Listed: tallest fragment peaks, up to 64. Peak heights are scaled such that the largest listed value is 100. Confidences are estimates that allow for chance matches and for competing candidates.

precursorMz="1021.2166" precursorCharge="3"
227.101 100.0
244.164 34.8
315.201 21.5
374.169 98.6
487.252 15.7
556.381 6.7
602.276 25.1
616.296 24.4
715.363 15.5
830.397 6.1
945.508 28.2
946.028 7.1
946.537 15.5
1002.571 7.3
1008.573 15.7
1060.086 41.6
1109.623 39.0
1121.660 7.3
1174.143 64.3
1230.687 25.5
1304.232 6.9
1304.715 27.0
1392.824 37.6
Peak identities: y2 = 244.164, y3 = 315.201, y5 = 556.381, y9 = 1008.573, y10 = 1121.660, y13 = 1392.824, y18++ = 946.028, y19++ = 1002.571, y20++ = 1060.086, y21++ = 1109.623, y22++ = 1174.143, y23++ = 1230.687, y24++ = 1304.232, b5 = 602.276, b6 = 715.363, internal-PE = 227.101, internal-PEF = 374.169, internal-LPEF = 487.252, internal-PEFIE = 616.296, y18++ isotope = 946.537
What it could be:
- DLPEFIEVDLANAEIGTIIHLSDLKAPK | 90%
Calculated monoisotopic mass: 3060.6383 Da | Precursor mass error: -3.4 ppm | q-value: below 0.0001 | Protein match: Large ribosomal subunit protein bL25 (rplY, Q88PX7) | Residues: 138-165 | Organism: Pseudomonas putida | Measured neutral mass: 3060.628 Da | Order taken from the database: D1-E4, A11-I15, G16-I18, H20-D23, L24-K25, P27-K28

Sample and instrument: Taxonomy: Pseudomonas putida KT2440. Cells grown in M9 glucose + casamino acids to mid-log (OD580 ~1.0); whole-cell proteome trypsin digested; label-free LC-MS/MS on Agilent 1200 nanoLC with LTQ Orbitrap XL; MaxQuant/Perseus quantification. Sample details: strain: PaW85 (KT2440 isogenic); material: whole cells; genotype: rluA deletion; medium: M9 glucose + casamino acids; time: mid-log phase. Digested with trypsin. The peptides were measured on LTQ Orbitrap XL.